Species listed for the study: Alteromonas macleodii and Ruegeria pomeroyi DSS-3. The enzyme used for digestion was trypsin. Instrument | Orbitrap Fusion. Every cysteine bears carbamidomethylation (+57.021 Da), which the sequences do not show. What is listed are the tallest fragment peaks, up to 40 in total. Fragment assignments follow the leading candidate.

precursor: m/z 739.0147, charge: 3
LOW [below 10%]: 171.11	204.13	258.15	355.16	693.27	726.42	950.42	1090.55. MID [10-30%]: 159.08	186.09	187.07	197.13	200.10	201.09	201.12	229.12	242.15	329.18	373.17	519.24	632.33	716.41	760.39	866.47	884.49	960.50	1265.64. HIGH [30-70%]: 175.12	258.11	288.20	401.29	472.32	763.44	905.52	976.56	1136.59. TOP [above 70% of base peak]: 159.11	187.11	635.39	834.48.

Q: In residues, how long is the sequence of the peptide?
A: It has 20 residues.

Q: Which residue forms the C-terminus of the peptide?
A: Arginine, i.e. R.

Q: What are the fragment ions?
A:
- 159.08: int(AD-CO)
- 159.11: a2
- 171.11: int(VA)
- 175.12: y1
- 187.07: int(AD)
- 187.11: b2
- 200.10: int(AQ)
- 201.09: int(AE)
- 201.12: int(DL-CO)
- 229.12: int(DL)
- 258.15: b3
- 288.20: y2
- 355.16: b4-H2O
- 373.17: b4
- 401.29: y3
- 472.32: y4
- 635.39: y5
- 763.44: y6
- 834.48: y7
- 905.52: y8
- 950.42: b9
- 976.56: y9
- 1136.59: y10
- 1265.64: y11

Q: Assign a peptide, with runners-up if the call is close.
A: SVADLDDYAECAAAQYALIR (0.99)
Likely interfering peptide: KANADLIGTIQESLQIADEGK (3+), giving y2 204.13, y5 519.24, y6 632.33, b7 726.42, b9 884.49, y9 960.50